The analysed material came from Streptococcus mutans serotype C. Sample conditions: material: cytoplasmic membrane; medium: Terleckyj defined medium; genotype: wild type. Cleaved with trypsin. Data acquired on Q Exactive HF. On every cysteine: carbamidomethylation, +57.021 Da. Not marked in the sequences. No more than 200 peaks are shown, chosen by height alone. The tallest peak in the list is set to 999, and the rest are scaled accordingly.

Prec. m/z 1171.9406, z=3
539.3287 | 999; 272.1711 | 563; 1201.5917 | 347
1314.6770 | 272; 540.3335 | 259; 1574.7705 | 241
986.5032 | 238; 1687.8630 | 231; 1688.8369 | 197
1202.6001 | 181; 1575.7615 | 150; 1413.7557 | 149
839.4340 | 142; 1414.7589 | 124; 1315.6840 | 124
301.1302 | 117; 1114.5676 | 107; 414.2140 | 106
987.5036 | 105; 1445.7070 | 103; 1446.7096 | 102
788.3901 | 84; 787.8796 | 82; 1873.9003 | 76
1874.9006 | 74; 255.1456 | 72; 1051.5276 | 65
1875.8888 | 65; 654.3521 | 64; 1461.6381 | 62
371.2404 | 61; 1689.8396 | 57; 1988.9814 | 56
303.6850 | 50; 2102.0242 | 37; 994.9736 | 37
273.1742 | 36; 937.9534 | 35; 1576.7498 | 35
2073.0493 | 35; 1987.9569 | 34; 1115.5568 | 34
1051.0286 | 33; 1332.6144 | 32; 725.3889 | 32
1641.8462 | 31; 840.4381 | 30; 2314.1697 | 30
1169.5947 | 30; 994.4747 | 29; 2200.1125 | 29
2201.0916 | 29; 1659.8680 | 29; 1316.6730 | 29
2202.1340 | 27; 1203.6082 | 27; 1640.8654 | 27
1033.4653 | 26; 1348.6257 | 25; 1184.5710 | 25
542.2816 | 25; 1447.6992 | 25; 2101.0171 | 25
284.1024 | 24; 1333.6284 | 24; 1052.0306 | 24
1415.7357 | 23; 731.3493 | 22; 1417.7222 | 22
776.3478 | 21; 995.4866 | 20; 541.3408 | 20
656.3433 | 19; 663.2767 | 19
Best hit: LLAEDIENDRYIEIWNIVLSQFNADPAVPR, very strong
Mods: none
Calculated mass: 3512.7940 Da
Mass error: +1.7 ppm
Bond coverage: 19 of 29
Peaks accounted for: 255.1456 y2-NH3, 272.1711 y2, 273.1742 y2 13C, 301.1302 internal WN, 371.2404 y3, 414.2140 internal IWN, 539.3287 y5, 540.3335 y5 13C, 541.3408 y5 13C2, 542.2816 b5, 654.3521 y6, 725.3889 y7, 787.8796 b13++, 839.4340 y8, 840.4381 y8 13C, 986.5032 y9, 987.5036 y9 13C, 994.4747 b16++, 994.9736 b16++ 13C, 1051.0286 b17++, 1051.5276 b17++ 13C, 1052.0306 b17++ 13C2, 1114.5676 y10, 1169.5947 b10, 1184.5710 y11-NH3, 1201.5917 y11, 1202.6001 y11 13C, 1203.6082 y11 13C2, 1314.6770 y12, 1315.6840 y12 13C, 1332.6144 b11, 1333.6284 b11 13C, 1413.7557 y13, 1414.7589 y13 13C, 1417.7222 a12, 1445.7070 b12, 1446.7096 b12 13C, 1574.7705 b13, 1575.7615 b13 13C, 1640.8654 y15, 1687.8630 b14, 1873.9003 b15, 1874.9006 b15 13C, 1875.8888 b15 13C2, 1987.9569 b16, 2073.0493 a17, 2101.0171 b17, 2102.0242 b17 13C, 2200.1125 b18